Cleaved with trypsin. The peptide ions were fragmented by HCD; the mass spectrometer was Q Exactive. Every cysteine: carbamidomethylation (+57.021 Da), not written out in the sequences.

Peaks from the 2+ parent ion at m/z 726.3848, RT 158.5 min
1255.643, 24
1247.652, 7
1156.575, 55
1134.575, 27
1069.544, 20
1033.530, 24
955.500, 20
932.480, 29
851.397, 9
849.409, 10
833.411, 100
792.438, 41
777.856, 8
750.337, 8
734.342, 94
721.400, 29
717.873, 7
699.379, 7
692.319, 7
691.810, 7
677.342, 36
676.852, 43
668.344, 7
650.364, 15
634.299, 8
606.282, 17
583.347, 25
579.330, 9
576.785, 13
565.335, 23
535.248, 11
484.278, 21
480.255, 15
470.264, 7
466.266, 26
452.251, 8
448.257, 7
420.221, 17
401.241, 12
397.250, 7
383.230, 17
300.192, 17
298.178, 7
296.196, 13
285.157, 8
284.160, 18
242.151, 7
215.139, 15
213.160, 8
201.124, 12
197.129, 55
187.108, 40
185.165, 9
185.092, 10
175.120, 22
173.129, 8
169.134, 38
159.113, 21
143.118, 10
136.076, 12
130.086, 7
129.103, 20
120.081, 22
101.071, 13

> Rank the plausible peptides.
VPVSNYAAAVSAFR
Estimated confidence: high, 99%

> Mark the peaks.
120.08 = imm. F, 136.08 = imm. Y, 169.13 = a2, 175.12 = y1, 197.13 = b2, 242.15 = int AAV, 284.16 = int PVS, 296.20 = b3, 383.23 = b4, 480.26 = y4, 579.33 = y5, 650.36 = y6, 668.34 = y13-NH3++, 676.85 = y13++, 717.87 = p-NH3++, 721.40 = y7, 792.44 = y8, 955.50 = y9, 1069.54 = y10, 1156.58 = y11, 1255.64 = y12

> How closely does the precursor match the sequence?
Theoretical m/z 726.3857; mass error -1.3 ppm.